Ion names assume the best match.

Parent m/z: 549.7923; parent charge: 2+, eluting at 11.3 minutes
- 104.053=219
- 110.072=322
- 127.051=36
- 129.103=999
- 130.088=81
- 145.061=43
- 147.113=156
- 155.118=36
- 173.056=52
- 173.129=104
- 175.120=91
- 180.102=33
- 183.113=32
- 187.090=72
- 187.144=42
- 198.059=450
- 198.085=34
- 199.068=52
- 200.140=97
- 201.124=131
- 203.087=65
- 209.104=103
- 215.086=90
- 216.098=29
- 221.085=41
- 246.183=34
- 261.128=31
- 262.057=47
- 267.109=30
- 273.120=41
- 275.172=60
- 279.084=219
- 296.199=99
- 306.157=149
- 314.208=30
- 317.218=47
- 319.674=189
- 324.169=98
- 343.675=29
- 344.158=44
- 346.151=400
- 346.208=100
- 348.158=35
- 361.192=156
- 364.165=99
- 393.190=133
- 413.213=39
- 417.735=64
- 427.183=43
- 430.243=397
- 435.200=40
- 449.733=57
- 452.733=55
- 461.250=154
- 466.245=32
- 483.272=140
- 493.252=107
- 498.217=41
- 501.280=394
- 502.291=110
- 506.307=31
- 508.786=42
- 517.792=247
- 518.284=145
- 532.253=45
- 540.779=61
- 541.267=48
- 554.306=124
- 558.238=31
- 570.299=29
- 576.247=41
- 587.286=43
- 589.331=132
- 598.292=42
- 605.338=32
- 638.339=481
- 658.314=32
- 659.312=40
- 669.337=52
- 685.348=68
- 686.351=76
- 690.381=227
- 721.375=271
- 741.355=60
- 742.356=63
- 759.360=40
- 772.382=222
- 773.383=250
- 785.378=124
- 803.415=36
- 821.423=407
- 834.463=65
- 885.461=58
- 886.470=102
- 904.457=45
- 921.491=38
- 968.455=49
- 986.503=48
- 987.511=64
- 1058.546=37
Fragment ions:
mz,ion
104.053,imm(M)
110.072,imm(H)
173.129,a2
175.120,y1
183.113,b2-H2O
201.124,b2
296.199,b3-H2O
306.157,internal HAP
314.208,b3
319.674,y6²⁺
348.158,internal SIM[+15.9949]
361.192,y7-CH4SO²⁺
393.190,y7²⁺
413.213,y4-NH3
417.735,y8-CH4SO²⁺
430.243,y4
449.733,y8²⁺
461.250,b4
483.272,y5-H2O
493.252,y9²⁺
501.280,y5
517.792,parent-CH4SO²⁺
540.779,parent-H2O²⁺
598.292,b5
638.339,y6
669.337,b6
721.375,y7-CH4SO
785.378,y7
834.463,y8-CH4SO
921.491,y9-CH4SO
968.455,y9-NH3
Candidates, best first: {"LSIM[+15.9949]HAPSAR": "99%"}
Modified residues: oxidation on M4
Chemical formula: C46H79N15O14S
Precursor neutral mass: 1097.570 Da

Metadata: Organism of origin: Saccharomyces cerevisiae. Digested with trypsin. Peptide fragmentation: HCD.